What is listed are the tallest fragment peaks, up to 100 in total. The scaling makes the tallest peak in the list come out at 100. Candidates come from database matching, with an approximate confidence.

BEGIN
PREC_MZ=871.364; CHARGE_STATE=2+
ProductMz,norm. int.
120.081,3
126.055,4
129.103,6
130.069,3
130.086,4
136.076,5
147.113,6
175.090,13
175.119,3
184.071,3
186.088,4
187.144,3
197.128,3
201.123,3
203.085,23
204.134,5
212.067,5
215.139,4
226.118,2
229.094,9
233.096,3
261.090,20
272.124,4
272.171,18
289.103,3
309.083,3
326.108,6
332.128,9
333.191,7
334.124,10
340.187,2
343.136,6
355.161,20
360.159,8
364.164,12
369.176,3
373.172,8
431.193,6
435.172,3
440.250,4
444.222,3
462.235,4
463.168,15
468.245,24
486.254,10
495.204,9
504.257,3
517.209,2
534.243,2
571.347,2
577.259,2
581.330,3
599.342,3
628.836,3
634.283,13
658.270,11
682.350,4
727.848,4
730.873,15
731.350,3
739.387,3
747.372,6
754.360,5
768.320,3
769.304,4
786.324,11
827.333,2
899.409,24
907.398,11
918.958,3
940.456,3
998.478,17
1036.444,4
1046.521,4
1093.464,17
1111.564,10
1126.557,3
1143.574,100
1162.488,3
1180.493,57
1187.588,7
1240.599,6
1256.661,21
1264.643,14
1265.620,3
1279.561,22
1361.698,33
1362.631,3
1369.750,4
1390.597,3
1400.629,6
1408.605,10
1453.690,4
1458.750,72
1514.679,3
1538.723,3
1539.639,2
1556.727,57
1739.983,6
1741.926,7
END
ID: MAMEVSGEC(cam)LGDEWK
Match confidence: 0.99
Alternative assignments: none close
PTMs: carbamidomethylation on C9 | Formula: C72H112N18O26S3 | Theoretical neutral mass: 1740.7157 Da | Matched intensity: 28% | From protein: 40S ribosomal protein S6 (NEMVEDRAFT_v1g245093, A7SGC3) | Residues: 32-46 | Organism: Nematostella vectensis
Ions assigned:
y10: 1180.493
b2: 203.085
y11: 1279.561
y9: 1093.464
b4: 463.168
a2: 175.090
y5: 634.283
y7: 907.398
y12: 1408.605
b3: 334.124
internal AME: 332.128
internal MEV: 360.159
internal EVSG: 373.172
y2: 333.191
y1-H2O: 129.103
y1: 147.113
y6: 747.372
internal AMEV: 431.193
y8: 1036.444
y1-NH3: 130.086
y3: 462.235
y10-H2O: 1162.488
y3-H2O: 444.222
a4: 435.172
y12-H2O: 1390.597
y4: 577.259
y13: 1539.639

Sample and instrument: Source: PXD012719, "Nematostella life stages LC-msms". The sample analysed here came from Nematostella vectensis. Protein cleavage by trypsin. Spectra from Q Exactive. The peak lists were processed by MaxQuant, which moves fragments of known charge to their 1+ m/z.